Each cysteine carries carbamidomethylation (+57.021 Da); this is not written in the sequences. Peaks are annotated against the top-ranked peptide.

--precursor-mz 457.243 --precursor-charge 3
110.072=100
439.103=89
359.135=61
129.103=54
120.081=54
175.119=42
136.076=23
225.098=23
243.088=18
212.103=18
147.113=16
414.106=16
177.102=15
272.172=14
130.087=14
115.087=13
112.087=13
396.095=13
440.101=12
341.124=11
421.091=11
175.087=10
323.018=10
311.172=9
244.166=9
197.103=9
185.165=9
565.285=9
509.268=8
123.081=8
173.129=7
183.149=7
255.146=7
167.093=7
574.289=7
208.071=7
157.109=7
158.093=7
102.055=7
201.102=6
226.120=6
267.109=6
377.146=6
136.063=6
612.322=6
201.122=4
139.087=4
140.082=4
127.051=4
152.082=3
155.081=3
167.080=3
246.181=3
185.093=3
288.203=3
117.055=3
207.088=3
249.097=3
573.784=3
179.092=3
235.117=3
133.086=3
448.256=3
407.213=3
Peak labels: 120.08 = F immonium | 129.10 = y1-H2O | 130.09 = y1-NH3 | 147.11 = y1 | 177.10 = a2 | 244.17 = y2 | 448.26 = y4
Interpretation: GFIVFDKDFGPK - probable, 90%
PTMs: none
Monoisotopic mass: 1368.7078 Da
Backbone bonds with an ion: 3 of 11
Taxon: Neurospora crassa
Measured neutral mass: 1368.707 Da
Residues the ladder does not order: G1-D8, F9-G10

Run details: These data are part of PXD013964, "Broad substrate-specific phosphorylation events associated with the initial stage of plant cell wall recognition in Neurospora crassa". Sample source (organism): Neurospora crassa. Protein cleavage by trypsin. Spectra were acquired on Q Exactive.